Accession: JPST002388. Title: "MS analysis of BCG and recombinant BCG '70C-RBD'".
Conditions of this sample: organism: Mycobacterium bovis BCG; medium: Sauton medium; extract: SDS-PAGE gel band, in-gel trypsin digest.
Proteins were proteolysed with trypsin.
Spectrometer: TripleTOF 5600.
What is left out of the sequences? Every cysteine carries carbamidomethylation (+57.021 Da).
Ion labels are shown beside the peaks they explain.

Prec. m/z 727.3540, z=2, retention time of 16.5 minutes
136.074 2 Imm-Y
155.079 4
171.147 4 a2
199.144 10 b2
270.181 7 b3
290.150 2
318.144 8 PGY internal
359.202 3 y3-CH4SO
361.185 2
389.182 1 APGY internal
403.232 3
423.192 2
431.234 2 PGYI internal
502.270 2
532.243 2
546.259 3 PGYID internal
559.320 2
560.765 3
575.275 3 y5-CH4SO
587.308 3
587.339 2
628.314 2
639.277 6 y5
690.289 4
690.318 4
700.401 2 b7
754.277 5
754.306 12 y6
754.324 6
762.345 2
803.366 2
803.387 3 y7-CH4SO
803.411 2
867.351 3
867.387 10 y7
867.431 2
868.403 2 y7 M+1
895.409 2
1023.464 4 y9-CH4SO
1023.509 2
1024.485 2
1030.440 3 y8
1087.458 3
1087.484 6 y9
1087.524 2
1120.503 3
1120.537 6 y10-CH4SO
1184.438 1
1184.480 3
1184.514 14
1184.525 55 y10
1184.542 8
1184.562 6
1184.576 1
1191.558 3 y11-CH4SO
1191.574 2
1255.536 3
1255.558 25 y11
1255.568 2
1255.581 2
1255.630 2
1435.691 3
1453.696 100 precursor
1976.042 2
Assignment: VVAPGYIDTDM[Oxidation]TR
Est. probability: 0.99
Chemical formula: C62H100N16O22S | Precursor neutral mass: 1452.693 Da | Specificity: one end was not made by the enzyme